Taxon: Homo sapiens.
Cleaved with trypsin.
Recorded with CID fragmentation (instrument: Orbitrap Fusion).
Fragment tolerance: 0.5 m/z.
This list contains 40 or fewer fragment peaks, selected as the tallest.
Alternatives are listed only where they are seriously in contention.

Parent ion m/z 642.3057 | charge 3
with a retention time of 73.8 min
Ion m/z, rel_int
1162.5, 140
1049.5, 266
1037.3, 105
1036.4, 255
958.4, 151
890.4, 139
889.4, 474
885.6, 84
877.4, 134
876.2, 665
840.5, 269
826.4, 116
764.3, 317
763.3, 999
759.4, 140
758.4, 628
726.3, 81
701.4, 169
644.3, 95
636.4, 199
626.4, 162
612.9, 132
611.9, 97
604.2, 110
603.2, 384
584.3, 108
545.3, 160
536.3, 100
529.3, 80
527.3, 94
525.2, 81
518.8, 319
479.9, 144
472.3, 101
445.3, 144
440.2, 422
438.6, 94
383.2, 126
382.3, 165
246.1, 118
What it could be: {"[TMT6plex]-DISVGGMC[Carbamidomethyl]IC[Carbamidomethyl]YGHAR": "secure, 99%"}
PTMs: a TMT 6/10/11-plex tag on the N-terminus, carbamidomethylation on C8 and carbamidomethylation on C10
Elemental formula: C77[13C]4H130N23[15N]O24S3
Calculated mass: 1923.8956 Da
Error: -0.2 ppm
Explained intensity: 87%
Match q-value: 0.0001
Taxon: Homo sapiens
Stretches of unproven order: D1-S3, A14-R15
Labelled peaks: 246.1 = y2, 382.3 = y6 2+, 383.2 = y3, 438.6 = y7 2+, 440.2 = y4, 445.3 = b7 2+, 518.8 = y8 2+, 525.2 = b8 2+, 527.3 = b3-H2O, 545.3 = b3, 584.3 = y9 2+, 603.2 = y5, 604.2 = y5 iso1, 612.9 = y10 2+, 626.4 = b4-H2O, 636.4 = prec-H2O 3+, 644.3 = b4, 701.4 = b5, 758.4 = b6, 759.4 = b6 iso1, 763.3 = y6, 764.3 = y6 iso1, 840.5 = b13 2+, 876.2 = y7 or b14 2+, 889.4 = b7, 890.4 = b7 iso1, 1036.4 = y8, 1037.3 = y8 iso1, 1049.5 = b8, 1162.5 = b9